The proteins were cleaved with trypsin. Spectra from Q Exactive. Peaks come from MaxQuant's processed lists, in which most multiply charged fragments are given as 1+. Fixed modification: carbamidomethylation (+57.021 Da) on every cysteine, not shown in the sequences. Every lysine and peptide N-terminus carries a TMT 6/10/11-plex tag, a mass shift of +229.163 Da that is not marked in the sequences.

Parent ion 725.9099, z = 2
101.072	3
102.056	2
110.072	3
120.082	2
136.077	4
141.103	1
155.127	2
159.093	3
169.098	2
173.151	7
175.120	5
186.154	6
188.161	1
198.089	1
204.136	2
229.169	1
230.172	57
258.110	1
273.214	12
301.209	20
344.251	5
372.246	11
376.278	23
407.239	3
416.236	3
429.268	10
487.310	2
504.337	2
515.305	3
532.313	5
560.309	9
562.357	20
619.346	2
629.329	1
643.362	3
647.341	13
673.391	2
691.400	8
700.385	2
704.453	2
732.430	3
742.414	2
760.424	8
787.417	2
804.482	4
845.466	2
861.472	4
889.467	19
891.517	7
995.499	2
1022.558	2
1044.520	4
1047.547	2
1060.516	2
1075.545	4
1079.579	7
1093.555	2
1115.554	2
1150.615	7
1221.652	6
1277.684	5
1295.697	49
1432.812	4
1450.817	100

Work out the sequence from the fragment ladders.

Since the precursor at m/z 725.9099 has charge 2+, its neutral mass is 1449.805 Da.

The y series goes from the C-terminus, and its starting value is water plus a proton (19.018):
y1 376.278: +357.260 = K(+229.16)
y2 562.357: +186.079 = W
y3 691.400: +129.043 = E
y4 804.482: +113.082 = L/I
y5 891.517: +87.035 = S
y6 1022.558: +131.041 = M
y7 1079.579: +57.021 = G
y8 1150.615: +71.036 = A
Step from the last y ion to MH+: 300.20 = A with the terminal +229.16

Here is the b series, read from the N-terminus and starting from a proton (1.007):
b1 301.209: +300.202 = A with the terminal +229.16
b2 372.246: +71.037 = A
b3 429.268: +57.022 = G
b4 560.309: +131.041 = M
b5 647.341: +87.032 = S
b6 760.424: +113.083 = L/I
b7 889.467: +129.043 = E
b8 1075.545: +186.078 = W
From the last b ion to the whole peptide (MH+ - H2O): 357.26 = K(+229.16)

AAGMSLEWK, calculated mass 1449.806 Da, is the peptide that was matched. These steps cannot tell L from I.

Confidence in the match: 99%
Peak labels:
imm(E) 102.056
imm(W) 159.093
cleaved tag 230.172
a1 273.214
b1 301.209
a2 344.251
b2 372.246
y1 376.278
b3 429.268
a4 532.313
b4 560.309
y2 562.357
a5 619.346
b5-H2O 629.329
b5 647.341
y3-H2O 673.391
y3 691.400
a6 732.430
b6-H2O 742.414
b6 760.424
y4 804.482
a7 861.472
b7 889.467
y5 891.517
y6 1022.558
a8 1047.547
b8 1075.545
y7 1079.579
y8 1150.615
prec 1450.817